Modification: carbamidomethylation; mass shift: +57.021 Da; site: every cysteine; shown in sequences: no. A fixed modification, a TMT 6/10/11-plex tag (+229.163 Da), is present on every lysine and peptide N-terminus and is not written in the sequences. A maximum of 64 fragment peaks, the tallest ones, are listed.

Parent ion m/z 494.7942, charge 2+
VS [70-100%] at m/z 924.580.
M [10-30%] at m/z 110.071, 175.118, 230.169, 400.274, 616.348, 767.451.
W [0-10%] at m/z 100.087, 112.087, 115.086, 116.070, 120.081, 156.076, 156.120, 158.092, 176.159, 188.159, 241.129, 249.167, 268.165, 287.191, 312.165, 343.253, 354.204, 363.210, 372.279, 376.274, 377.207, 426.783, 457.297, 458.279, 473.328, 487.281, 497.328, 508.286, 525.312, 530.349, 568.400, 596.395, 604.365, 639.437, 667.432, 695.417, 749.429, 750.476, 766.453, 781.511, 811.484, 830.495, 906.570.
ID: GLPVAM[Oxidation]R [98%]
Mods: oxidation on M6 | Elemental formula: C40[13C]4H78N11[15N]O11S | Explained intensity: 28% | Observed mass: 987.574 Da
Ions assigned: 112.087 -> imm(R-NH3), 158.092 -> y(1)-NH3, 175.118 -> y(1), 230.169 -> intact tag, 287.191 -> b(1), 372.279 -> a(2), 400.274 -> b(2), 497.328 -> b(3), 525.312 -> y(5)-CH4SO, 568.400 -> a(4), 596.395 -> b(4), 639.437 -> a(5), 667.432 -> b(5)

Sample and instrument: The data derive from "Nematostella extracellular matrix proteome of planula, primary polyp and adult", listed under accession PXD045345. Derived from Nematostella vectensis. Conditions of this sample: material: decellularized mesoglea (extracellular matrix). Proteins were proteolysed with trypsin. The peptides were measured on Q Exactive.